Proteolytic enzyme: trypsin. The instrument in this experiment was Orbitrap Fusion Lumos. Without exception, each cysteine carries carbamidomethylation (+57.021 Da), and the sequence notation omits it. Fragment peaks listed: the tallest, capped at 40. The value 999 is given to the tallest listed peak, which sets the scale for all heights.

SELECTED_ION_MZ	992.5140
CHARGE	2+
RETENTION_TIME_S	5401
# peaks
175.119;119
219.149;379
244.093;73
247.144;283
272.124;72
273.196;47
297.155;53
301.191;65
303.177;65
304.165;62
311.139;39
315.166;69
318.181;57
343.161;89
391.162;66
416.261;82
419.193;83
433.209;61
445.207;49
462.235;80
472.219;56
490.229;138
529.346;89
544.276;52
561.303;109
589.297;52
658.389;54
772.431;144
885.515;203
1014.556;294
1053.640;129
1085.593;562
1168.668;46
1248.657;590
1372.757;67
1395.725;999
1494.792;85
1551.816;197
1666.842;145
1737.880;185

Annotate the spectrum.
y1: 175.119
y2: 303.177
y3: 416.261
y4: 529.346
y5: 658.389
y6: 772.431
y7: 885.515
y8: 1014.556
y9: 1085.593
y10: 1248.657
y11: 1395.725
y12: 1494.792
y13: 1551.816
y14: 1666.842
y15: 1737.880
b2: 247.144
b3: 318.181
b4: 433.209
b5: 490.229
b6: 589.297
b5-18: 472.219
a2: 219.149
a5: 462.235
a6: 561.303
internal-NE: 244.093
internal-DGV: 272.124
internal-GVF: 304.165
internal-FY: 311.139
internal-VADG: 343.161
internal-DGVF: 419.193

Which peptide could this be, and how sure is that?
FVADGVFYAELNELLQR (high)

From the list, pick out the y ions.
y1, y2, y3, y4, y5, y6, y7, y8, y9, y10, y11, y12, y13, y14 and y15.

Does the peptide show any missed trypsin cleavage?
The peptide contains none.

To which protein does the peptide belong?
40S ribosomal protein S3 (EHI_146340, C4LT02), residues 25 to 41.